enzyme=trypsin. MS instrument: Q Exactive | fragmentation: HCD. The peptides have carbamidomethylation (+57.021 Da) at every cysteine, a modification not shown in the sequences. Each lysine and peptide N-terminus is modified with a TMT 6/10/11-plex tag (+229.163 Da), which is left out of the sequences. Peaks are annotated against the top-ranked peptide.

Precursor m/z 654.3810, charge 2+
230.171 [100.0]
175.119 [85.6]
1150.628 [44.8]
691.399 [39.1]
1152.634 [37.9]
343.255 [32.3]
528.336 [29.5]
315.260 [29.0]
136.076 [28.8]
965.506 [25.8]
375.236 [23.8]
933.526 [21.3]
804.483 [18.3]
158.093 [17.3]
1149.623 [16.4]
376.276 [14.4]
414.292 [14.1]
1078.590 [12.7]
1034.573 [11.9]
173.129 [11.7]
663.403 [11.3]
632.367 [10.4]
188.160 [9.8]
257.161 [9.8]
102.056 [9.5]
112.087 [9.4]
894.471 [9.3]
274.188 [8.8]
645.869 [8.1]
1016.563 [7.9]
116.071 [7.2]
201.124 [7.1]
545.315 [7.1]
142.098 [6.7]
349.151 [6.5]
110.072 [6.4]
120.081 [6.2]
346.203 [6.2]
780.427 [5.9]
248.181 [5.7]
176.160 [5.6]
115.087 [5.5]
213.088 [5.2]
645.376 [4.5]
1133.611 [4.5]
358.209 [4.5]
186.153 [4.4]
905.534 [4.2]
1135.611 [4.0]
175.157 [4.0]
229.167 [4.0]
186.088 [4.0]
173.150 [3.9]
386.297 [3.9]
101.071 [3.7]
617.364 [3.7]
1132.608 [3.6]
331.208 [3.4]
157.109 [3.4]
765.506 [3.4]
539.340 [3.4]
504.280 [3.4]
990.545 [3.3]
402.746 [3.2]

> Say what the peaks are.
y1+ +R = 175.12, y2+ +V = 274.19, y3+ +T = 375.24, y4+ +E = 504.28, y5+ +L = 617.36, y6+ +Y = 780.43, y7+ +N = 894.47, y8+ +A = 965.51, b1+ +L = 343.26, b2+ +A = 414.29, b3+ +N = 528.34, b4+ +Y = 691.40, b5+ +L = 804.48, b6+ +E = 933.53, b7+ +T = 1034.57, y1-H2O+ = 157.11, y1-NH3+ = 158.09, y2-NH3+ = 257.16, y3-NH3+ = 358.21, b7-H2O+ = 1016.56, a1+ = 315.26, a2+ = 386.30, a4+ = 663.40, a6+ = 905.53, p-H2O++ = 645.38, p-NH3++ = 645.87, TV-CO internal = 173.13, AN internal = 186.09, TV internal = 201.12, ANY internal = 349.15, immonium E = 102.06, immonium R-NH3 = 112.09, immonium Y = 136.08, intact tag = 230.17

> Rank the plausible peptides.
LANYLETVR
Estimated confidence: almost certain

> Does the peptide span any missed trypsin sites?
No missed cleavages.

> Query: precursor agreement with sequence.
The error is +2.0 ppm, given a calculated m/z of 654.3797.